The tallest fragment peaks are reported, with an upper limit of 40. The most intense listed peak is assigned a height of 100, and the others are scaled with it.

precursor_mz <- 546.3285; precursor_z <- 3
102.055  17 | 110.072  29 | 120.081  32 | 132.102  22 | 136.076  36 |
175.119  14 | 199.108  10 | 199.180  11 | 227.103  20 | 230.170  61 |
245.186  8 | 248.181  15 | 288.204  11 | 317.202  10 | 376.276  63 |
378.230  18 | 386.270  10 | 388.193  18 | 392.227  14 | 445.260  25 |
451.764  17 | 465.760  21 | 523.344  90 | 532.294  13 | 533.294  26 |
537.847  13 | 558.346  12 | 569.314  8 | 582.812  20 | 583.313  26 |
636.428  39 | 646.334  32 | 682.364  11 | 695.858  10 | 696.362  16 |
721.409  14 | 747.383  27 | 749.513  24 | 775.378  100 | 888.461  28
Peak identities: 102.06 [E immonium]; 120.08 [F immonium]; 230.17 [cleaved tag]; 317.20 [b1]; 376.28 [y1]; 445.26 [b2]; 523.34 [y2]; 532.29 [b3]; 636.43 [y3]; 646.33 [b4]; 747.38 [a5]; 749.51 [y4]; 775.38 [b5]; 888.46 [b6]
Top hit: (tmt)-SQSNEILLFK(tmt)
Confidence: 99%
Precursor mass error: +2.1 ppm
Cleavages seen: 9 of 9
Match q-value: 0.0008
Precursor neutral mass: 1635.964 Da
Order taken from the database: none

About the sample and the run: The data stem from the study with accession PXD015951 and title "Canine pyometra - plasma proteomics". Organism: Canis lupus familiaris. Lithium-heparin plasma; BCA, reduction (DTT), alkylation (IAA), acetone precipitation, trypsin digestion; TMT sixplex labelling with pooled internal standard at 126; nanoLC C18 50 cm, 120 min gradient; Q Exactive Plus DDA Top8 positive mode, HCD. Conditions of this sample: material: blood plasma. Digestion of the proteins employed trypsin. Instrument = Q Exactive Plus.